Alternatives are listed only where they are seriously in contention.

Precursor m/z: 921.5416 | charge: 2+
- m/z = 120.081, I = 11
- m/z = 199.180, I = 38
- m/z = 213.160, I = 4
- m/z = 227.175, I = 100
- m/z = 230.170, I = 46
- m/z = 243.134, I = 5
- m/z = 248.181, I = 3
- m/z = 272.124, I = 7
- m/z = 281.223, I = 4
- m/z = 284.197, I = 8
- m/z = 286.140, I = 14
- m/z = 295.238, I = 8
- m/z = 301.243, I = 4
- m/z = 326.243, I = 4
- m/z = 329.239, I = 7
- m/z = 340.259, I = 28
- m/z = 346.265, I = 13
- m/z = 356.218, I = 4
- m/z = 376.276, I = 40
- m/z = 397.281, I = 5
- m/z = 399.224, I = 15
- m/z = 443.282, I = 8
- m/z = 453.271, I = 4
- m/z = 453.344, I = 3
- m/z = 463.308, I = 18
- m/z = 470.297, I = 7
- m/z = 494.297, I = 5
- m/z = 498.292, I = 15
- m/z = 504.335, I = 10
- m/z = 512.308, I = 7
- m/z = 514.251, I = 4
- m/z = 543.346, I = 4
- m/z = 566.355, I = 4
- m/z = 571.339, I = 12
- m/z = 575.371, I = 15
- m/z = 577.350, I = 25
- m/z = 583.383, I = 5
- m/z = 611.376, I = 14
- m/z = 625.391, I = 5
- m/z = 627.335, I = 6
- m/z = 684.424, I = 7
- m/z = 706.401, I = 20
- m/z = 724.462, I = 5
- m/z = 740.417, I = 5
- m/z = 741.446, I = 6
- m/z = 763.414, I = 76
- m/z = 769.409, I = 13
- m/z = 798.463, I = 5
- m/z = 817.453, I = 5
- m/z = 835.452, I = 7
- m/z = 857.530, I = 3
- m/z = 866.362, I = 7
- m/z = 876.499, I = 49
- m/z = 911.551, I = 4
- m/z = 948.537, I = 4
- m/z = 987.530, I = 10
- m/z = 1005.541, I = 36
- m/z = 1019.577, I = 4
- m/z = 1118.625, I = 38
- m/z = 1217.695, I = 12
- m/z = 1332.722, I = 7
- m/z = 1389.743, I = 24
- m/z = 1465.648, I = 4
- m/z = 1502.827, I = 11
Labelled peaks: 376.276 y(1) +K(tmt); 463.308 y(2) +S; 577.350 y(3) +N; 763.414 y(5) +GE; 876.499 y(6) +L; 1005.541 y(7) +E; 1118.625 y(8) +L; 1217.695 y(9) +V; 1332.722 y(10) +D; 1389.743 y(11) +G; 1502.827 y(12) +L; 227.175 b(2) +IL; 340.259 b(3) +I; 453.344 b(4) +L; 625.391 b(6) +GD; 724.462 b(7) +V; 987.530 y(7)-H2O; 199.180 a(2); 213.160 int. VL; 243.134 int. LE; 272.124 int. GDV; 284.197 int. ILG; 286.140 int. LGD; 356.218 int. LEL; 397.281 int. LILG; 399.224 int. ILGD; 230.170 tag ion
Likeliest peptide: ILILGDVLELGENSK(tmt) (99%)
Mods: a TMT 6/10/11-plex tag on K15
Formula: C80[13C]4H145N18[15N]O26
Calculated monoisotopic mass: 1841.0713 Da
Precursor error: -1.4 ppm
Measured neutral mass: 1841.069 Da
Stretches of unproven order: G11-E12

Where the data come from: The sample material stems from Staphylococcus aureus. Experimental condition: tmt mix: ticagrelor doses and temperatures (2D thermal proteome profiling). Enzyme used for proteolysis: trypsin. For these measurements the instrument was Q Exactive.